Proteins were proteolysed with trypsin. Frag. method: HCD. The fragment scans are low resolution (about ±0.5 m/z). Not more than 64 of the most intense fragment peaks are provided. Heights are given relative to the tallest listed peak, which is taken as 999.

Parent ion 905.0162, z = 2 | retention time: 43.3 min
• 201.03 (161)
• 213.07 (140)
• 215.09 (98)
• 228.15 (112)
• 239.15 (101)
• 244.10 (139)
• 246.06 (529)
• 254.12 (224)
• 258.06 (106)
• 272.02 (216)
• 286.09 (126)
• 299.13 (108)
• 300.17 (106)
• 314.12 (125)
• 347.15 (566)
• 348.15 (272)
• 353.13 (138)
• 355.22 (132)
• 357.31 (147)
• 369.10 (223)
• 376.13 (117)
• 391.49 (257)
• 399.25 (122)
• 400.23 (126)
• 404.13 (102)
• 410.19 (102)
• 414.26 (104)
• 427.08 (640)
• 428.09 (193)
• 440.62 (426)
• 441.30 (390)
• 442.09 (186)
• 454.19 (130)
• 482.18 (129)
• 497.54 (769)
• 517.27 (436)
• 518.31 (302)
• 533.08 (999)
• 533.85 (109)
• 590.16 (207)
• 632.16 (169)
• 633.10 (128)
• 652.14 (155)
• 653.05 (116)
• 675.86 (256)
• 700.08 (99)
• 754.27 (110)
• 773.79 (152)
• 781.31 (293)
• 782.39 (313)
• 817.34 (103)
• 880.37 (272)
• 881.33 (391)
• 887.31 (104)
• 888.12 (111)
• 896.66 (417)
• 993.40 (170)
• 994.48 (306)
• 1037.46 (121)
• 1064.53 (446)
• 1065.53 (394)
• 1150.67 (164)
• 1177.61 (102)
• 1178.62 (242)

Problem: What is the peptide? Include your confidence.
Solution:
1) RAAQPGAEVLAIDGITVK | 99%

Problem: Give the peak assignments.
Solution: 246.06 [y2+ +VK], 347.15 [y3+ +T], 517.27 [y5+ +GI], 632.16 [y6+ +D], 228.15 [b2+ +RA], 299.13 [b3+ +A], 427.08 [b4+ +Q], 652.14 [b7+ +PGA], 781.31 [b8+ +E], 880.37 [b9+ +V], 440.62 [b9++], 993.40 [b10+ +L], 1064.53 [b11+ +A], 1177.61 [b12+ +I], 410.19 [b4-NH3+], 399.25 [a4+], 782.39 [b16++ or y16-H2O++], 428.09 [b4+ isotope]

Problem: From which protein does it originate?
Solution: Guanosine import ATP-binding protein NupO (nupO, O05253), residues 248 to 265.

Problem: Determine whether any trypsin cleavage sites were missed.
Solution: The missed-cleavage count is 1, with no cut after R1.